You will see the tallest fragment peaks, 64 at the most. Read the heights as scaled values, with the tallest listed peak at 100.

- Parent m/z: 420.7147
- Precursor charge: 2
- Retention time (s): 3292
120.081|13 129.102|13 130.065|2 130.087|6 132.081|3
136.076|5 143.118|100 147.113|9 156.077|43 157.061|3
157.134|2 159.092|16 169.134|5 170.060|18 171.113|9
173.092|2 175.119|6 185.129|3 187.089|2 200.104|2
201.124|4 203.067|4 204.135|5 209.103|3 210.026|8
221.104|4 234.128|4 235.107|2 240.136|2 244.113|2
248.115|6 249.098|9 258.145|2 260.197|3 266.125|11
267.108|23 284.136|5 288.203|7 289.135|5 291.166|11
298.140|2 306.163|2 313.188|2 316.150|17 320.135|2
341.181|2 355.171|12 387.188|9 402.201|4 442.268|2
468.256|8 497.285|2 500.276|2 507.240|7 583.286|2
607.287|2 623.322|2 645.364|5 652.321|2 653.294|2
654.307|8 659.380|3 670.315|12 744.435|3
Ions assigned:
mz,ion
143.118,a2+
156.077,y1+
157.134,internal-LA-CO
171.113,b2+
185.129,internal-LA
200.104,internal-AQ
201.124,internal-IS
203.067,internal-SD
240.136,b3-H2O+
258.145,b3+
266.125,y2-H2O+
267.108,y2-NH3+
284.136,y2+
298.140,internal-ISD-H2O
313.188,internal-LAQ
316.150,internal-ISD
355.171,y3+
387.188,internal-SDLA
468.256,y4+
583.286,y5+
653.294,y6-NH3+
670.315,y6+
Peptide call: GISDLAQH
Posterior probability: 99%
Runners-up: n/a
Formula: C35H57N11O13
Calculated monoisotopic mass: 839.4137 Da
Share of listed intensity explained: 55%
Bonds covered: 6 of 7
Species: Homo sapiens

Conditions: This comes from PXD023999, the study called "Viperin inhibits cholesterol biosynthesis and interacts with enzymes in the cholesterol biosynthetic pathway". The sample originates from Homo sapiens. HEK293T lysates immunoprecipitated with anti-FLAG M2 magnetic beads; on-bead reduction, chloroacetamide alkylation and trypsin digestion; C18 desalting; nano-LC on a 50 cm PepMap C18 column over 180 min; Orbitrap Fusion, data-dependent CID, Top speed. Conditions of this sample: strain: HEK293T; material: cells; genotype: 3x-FLAG-viperin overexpression; treatment: anti-FLAG pull-down; extract: anti-FLAG immunoprecipitation. Enzyme used for proteolysis: trypsin. The measurements used Orbitrap Fusion as the mass spectrometer and HCD for fragmentation.